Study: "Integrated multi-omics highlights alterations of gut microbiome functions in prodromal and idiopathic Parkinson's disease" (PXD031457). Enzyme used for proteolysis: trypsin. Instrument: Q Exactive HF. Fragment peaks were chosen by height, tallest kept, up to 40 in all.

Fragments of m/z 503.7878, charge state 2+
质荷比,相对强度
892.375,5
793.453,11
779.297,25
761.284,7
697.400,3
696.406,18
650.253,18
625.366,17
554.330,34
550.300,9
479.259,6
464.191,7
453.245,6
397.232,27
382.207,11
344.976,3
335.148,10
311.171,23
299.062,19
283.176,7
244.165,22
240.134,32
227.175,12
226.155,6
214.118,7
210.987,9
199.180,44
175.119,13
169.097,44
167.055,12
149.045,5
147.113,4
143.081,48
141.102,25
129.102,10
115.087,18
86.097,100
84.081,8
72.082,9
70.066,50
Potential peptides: {"AAPAAAPKAAAP": "very high"}
Modified residues: none
Chemical formula: C45H75N13O13
Theoretical neutral mass: 1005.5607 Da
Mass error: +0.3 ppm
Matched intensity: 45%
Bonds covered: 6 of 11
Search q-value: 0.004
Cleavage: one end was not made by the enzyme
Stretches of unproven order: K8-P12
Explained peaks:
70.066: imm. P
143.081: b2
169.097: y2-H2O
554.330: y6
240.134: b3
311.171: b4
696.406: y8
115.087: a2
625.366: y7
382.207: b5
550.300: b7
84.081: imm. K-NH3
214.118: AAA internal
283.176: a4
453.245: b6